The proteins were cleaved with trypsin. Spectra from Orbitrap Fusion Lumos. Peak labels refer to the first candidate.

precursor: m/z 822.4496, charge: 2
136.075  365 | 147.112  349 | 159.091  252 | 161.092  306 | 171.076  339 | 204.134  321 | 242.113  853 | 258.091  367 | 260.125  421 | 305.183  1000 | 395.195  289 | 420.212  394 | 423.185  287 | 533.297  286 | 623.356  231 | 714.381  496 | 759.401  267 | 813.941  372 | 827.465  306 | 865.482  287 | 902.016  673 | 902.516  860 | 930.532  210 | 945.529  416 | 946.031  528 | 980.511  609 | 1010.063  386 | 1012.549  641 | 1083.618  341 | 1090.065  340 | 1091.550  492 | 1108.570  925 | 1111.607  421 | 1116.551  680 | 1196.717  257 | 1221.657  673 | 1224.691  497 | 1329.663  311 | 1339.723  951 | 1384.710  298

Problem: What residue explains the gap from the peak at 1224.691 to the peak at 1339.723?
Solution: Between the peaks lies a gap of 115.032, matching aspartate (D), for which the residue mass is 115.027.

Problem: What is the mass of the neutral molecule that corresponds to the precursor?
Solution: Using (m/z − 1.00728) × 2, the mass is 1642.885 Da.

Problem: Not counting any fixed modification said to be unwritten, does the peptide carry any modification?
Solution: None to report.

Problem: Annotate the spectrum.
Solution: y1 (147.11), y2 (204.13), y3 (305.18), y4 (420.21), y5 (533.30), y9 (930.53), b6 (714.38), b7 (827.47), b9 (1012.55), b10 (1111.61), b11 (1224.69), b12 (1339.72), a10 (1083.62), p-17(2+) (813.94)

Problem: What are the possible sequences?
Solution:
* SREVLELGQVLDTGK, firm

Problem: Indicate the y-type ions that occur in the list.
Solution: y1, y2, y3, y4, y5 and y9.

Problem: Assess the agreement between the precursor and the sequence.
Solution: The calculated m/z is 822.4518, so the error is -2.6 ppm.

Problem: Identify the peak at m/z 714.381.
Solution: The ion b6 gives the peak at m/z 714.381; it corresponds to the first 6 residues (SREVLE), charge 1+.

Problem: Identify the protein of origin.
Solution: Protein canopy homolog 4 (CNPY4, Q8N129), residues 58 to 72.